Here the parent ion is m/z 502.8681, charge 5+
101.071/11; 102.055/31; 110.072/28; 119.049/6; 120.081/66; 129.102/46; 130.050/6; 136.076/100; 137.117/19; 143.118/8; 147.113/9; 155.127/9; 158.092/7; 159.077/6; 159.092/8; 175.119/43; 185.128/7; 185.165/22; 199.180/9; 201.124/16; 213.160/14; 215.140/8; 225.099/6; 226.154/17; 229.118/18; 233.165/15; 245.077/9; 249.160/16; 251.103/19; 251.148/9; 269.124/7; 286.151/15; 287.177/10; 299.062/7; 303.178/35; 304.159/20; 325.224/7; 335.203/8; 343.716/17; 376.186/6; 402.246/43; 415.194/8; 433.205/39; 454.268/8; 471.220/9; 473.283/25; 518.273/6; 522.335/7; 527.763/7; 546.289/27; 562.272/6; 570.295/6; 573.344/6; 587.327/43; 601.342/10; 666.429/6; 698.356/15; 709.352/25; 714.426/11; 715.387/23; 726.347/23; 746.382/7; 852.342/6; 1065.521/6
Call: PKVEFLLN[Deamidated]AHSSKDEVQNAVQR (prob. 0.90) / PKVEFLLNAHSSKDEVQNAVQR isolated at M+1 (prob. 0.05)
Deamidation and a 13C precursor both add about 1 Da.
Formula: C109H176N32O36
Theoretical neutral mass: 2509.2925 Da
Precursor mass error: +4.6 ppm
Explained intensity: 43%
Cleavages seen: 11 of 21
Taxon: Homo sapiens
Order taken from the database: P1-K2, L7-V16
Assigned peaks for the leading candidate: 101.071 imm. Q, 102.055 imm. E, 110.072 imm. H, 120.081 imm. F, 158.092 y1-NH3, 175.119 y1, 226.154 b2, 286.151 y2-NH3, 303.178 y2, 325.224 b3, 376.186 VEF internal, 402.246 y3, 454.268 b4, 471.220 EVQN internal, 473.283 y4, 570.295 y5-NH3, 573.344 a5, 587.327 y5, 601.342 b5, 698.356 y6-NH3, 714.426 b6, 715.387 y6

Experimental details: Sample origin: Homo sapiens. The spectra were recorded with HCD fragmentation.